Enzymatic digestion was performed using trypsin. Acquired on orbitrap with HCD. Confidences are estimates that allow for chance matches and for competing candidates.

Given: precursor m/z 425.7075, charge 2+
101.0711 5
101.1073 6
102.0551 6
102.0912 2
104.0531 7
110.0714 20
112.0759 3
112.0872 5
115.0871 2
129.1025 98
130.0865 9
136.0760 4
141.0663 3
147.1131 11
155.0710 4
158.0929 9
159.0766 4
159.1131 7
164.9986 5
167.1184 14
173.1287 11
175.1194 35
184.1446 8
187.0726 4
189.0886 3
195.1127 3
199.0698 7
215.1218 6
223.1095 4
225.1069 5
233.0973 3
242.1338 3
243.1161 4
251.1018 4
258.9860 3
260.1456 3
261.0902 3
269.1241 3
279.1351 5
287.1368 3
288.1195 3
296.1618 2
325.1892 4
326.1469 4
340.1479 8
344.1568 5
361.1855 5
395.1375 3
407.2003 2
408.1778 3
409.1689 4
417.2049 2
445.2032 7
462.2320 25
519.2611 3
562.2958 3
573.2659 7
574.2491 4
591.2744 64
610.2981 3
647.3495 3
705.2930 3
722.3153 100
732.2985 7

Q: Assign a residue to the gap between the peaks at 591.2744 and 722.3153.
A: Delta = 131.0409; match: methionine (M) (residue mass 131.0405).

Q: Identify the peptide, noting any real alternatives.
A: KMETGER [confident]

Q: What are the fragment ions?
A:
mz,ion
101.1073,a1
102.0551,Imm-E
104.0531,Imm-M
112.0872,Imm-R-NH3
141.0663,int(TG-H2O)
158.0929,y1-NH3
159.0766,int(TG)
175.1194,y1
187.0726,int(GE)
223.1095,y4-NH3(2+)
233.0973,int(ME-CO)
242.1338,b2-H2O
243.1161,b2-NH3
260.1456,b2
261.0902,int(ME)
287.1368,y2-NH3
288.1195,int(ETG)
344.1568,y3-NH3
361.1855,y3
445.2032,y4-NH3
462.2320,y4
573.2659,y5-H2O
574.2491,y5-NH3
591.2744,y5
705.2930,y6-NH3
722.3153,y6

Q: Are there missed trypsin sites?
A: Missed sites: 1, after K1.

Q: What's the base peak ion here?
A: The signal at m/z 722.3153 corresponds to y6, namely the last 6 residues (METGER), charge 1+.